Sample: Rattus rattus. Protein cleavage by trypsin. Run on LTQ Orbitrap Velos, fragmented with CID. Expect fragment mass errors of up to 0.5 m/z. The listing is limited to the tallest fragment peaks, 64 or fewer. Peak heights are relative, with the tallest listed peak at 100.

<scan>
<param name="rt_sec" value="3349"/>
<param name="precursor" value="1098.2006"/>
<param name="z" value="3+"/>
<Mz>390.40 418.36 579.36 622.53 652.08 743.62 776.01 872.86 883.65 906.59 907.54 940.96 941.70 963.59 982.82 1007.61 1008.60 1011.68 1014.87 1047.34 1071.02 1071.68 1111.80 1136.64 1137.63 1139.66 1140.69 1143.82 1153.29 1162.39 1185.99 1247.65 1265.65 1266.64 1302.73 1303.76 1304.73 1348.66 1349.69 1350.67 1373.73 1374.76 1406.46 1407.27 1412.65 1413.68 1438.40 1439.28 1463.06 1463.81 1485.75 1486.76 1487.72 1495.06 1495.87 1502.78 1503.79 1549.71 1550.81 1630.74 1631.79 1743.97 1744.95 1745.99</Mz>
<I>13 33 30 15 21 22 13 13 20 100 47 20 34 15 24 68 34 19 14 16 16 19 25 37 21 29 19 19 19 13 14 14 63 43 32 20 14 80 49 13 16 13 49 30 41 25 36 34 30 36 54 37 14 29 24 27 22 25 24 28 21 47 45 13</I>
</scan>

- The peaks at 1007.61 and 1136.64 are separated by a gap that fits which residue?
  With a residue mass of 129.04, glutamate (E) matches the gap of 129.03.

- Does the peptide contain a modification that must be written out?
  Yes. Present: an iTRAQ 8-plex tag on the N-terminus and oxidation on M14.

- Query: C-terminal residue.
  Arginine, symbol R.

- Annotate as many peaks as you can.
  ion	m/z
y4	579.36
y7	906.59
y8	1007.61
y9	1136.64
y10	1265.65
y11	1412.65
y12	1549.71
y23++	1438.40
b1	418.36
b3	622.53
b5	883.65
b6	1011.68
b7	1139.66
b8	1302.73
b8++	652.08
b9	1373.73
b10	1502.78
b11	1630.74
b12	1743.97
b12++	872.86
b13++	940.96
b14++	1014.87
b16++	1143.82
y10-H2O	1247.65
b10-NH3	1485.75
b20-H2O++	1348.66
a1	390.40
y7 iso1	907.54
y8 iso1	1008.60
y9 iso1	1137.63
b7 iso1	1140.69
y10 iso1	1266.64
b8 iso1	1303.76
b9 iso1	1374.76
y11 iso1	1413.68
b10-NH3 iso1	1486.76
b10 iso1	1503.79
y12 iso1	1550.81
b11 iso1	1631.79
b12 iso1	1744.95

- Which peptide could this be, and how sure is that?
  #1 [iTRAQ8plex]-IGFFNQQYAEQLHM[Oxidation]EETPTEYLQR [very high, 99%]

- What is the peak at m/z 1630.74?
  Ion b11 is the peak at m/z 1630.74: the first 11 residues (IGFFNQQYAEQ), charge 1+.

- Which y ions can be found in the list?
  y4, y7, y8, y9, y10, y11, y12 and y23.

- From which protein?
  ATP-binding cassette sub-family F member 1 (Abcf1, Q6MG08, Rattus norvegicus), residues 684 to 707; it is shared, with other genes numbering 1.